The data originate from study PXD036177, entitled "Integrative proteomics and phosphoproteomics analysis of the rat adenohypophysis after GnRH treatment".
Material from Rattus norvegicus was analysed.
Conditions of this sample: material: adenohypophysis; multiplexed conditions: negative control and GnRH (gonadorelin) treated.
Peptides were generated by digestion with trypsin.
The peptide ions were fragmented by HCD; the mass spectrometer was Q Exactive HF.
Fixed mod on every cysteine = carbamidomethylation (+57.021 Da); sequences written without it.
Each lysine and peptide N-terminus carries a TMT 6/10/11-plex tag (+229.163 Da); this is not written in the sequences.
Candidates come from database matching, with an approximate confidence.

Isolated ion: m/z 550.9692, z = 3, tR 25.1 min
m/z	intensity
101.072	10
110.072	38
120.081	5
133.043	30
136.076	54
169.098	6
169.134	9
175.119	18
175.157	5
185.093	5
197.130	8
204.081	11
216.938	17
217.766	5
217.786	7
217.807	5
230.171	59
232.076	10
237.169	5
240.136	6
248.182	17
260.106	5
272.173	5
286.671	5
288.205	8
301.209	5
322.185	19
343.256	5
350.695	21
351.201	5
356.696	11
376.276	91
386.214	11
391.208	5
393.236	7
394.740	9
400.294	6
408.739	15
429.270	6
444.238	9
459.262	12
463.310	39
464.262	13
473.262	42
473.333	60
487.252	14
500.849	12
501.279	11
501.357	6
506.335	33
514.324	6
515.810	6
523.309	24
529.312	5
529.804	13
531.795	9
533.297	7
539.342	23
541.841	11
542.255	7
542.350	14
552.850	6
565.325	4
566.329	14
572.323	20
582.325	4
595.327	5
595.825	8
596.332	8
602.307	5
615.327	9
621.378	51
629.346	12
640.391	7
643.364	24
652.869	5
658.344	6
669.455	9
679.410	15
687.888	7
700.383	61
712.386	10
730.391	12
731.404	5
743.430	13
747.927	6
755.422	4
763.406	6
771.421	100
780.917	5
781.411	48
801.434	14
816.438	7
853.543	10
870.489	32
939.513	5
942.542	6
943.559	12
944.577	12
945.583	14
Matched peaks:
y1 +K: 376.28
y2 +S: 463.31
y4 +AS: 621.38
y5 +C: 781.41
y5²⁺: 391.21
b4: 572.32
b5 +A: 643.36
b6 +G: 700.38
b7 +A: 771.42
b8 +V: 870.49
y5-H2O: 763.41
a7: 743.43
Imm-C(cam): 133.04
tag ion: 230.17
Ranked matches:
- GEGVAGAVCASSK [99%]
Modified residues: only the fixed ones
Share of listed intensity explained: 37%
Cleavages seen: 8 of 12
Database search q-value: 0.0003
Source protein: Non-lysosomal glucosylceramidase (Gba2, Q5M868)
Protein positions: 376-388
Neutral mass: 1649.886 Da